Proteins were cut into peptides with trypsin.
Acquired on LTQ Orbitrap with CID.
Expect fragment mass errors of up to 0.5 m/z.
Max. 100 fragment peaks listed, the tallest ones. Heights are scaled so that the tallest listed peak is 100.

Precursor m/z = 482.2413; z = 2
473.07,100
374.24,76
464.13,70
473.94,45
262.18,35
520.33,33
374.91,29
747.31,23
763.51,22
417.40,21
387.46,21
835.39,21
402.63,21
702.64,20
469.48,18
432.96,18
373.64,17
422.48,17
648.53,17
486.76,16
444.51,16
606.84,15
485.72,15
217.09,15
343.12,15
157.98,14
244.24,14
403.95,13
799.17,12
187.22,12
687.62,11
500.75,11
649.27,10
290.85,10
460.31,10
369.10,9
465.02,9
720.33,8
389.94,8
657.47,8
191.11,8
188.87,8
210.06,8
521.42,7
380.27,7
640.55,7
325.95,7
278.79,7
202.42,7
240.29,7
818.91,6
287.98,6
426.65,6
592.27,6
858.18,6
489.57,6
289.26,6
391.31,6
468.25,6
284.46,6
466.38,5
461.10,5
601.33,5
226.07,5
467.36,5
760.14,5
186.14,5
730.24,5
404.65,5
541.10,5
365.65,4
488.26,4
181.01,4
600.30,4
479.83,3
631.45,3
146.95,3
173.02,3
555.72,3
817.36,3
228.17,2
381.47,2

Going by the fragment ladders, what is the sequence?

The precursor ion at m/z 482.2413 carries charge 2+, so its neutral mass is 962.468 Da.

y series, C-terminal residue first, counted from water plus a proton (19.018):
y2 262.18: +243.16 = maybe D + K/Q, or E + N, or G + W, or R + S; order not shown
y3 391.31: +129.13 = E
y4 520.33: +129.02 = E
y5 648.53: +128.20 = K/Q
y6 747.31: +98.78 = V
The whole peptide (MH+) lies 216.17 above the last y ion, matching maybe C + L/I, or D + T, or E + S; order not shown

b series | from N-terminus | start H+ (1.007):
b2 217.09: +216.08 = maybe C + L/I, or D + T, or E + S; order not shown
b4 444.51: +227.42 = maybe A + R, or K/Q + V, or L/I + N; order not shown
b 817.36: +372.85 = an open gap
Gap from the last b ion to MH+ - H2O: 128.10 = K/Q

Given the precursor mass, the b ion at 817.36 and the y ion at 262.18 break bonds that are 115.06 apart: D

Partial sequence: [216.08]V(K/Q)EED(K/Q).

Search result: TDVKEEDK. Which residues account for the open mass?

216.08 Da is TD, whose residues add up to 216.075.
Whole peptide: calculated 962.456 Da, measured 962.468.

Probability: 98%
Peak labels:
precursor-H2O²⁺: 473.07
y6²⁺: 374.24
y2: 262.18
y4: 520.33
y6: 747.31
y5: 648.53
b4: 444.51
b2: 217.09
y2-H2O: 244.24
y4 M+1: 521.42
y3: 391.31
y5-NH3: 631.45
b7: 817.36